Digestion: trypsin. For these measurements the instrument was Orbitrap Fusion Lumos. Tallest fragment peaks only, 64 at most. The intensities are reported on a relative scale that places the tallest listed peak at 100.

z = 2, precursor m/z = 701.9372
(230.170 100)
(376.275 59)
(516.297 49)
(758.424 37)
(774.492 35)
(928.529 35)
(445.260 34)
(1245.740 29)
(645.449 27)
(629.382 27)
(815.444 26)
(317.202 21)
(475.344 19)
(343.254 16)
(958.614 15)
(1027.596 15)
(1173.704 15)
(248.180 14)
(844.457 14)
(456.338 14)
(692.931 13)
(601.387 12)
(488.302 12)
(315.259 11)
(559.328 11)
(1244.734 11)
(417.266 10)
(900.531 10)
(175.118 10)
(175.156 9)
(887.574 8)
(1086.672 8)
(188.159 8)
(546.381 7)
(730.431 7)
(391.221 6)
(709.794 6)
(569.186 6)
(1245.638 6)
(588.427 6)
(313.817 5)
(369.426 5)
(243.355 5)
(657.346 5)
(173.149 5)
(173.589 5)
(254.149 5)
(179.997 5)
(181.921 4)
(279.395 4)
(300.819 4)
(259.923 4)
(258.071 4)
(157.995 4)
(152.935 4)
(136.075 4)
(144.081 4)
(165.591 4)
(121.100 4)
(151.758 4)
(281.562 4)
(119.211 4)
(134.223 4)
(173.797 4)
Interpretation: (tmt)-SQAIEGLVK(tmt) (0.99)
Modified residues: a TMT 6/10/11-plex tag on the N-terminus and a TMT 6/10/11-plex tag on K9
Monoisotopic mass: 1401.8597 Da
Error: +0.1 ppm
Share of listed intensity explained: 66%
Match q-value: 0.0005
Order not shown by the fragments: none
Assignments: 230.17 -> tag ion | 376.28 -> y1 | 516.30 -> b3 | 758.42 -> b5 | 774.49 -> y5 | 928.53 -> b7 | 445.26 -> b2 | 645.45 -> y4 | 629.38 -> b4 | 815.44 -> b6 | 317.20 -> b1 | 475.34 -> y2 | 958.61 -> y7 | 1027.60 -> b8 | 692.93 -> precursor-H2O++ | 601.39 -> a4 | 488.30 -> a3 | 417.27 -> a2 | 900.53 -> a7 | 887.57 -> y6 | 1086.67 -> y8 | 730.43 -> a5 | 588.43 -> y3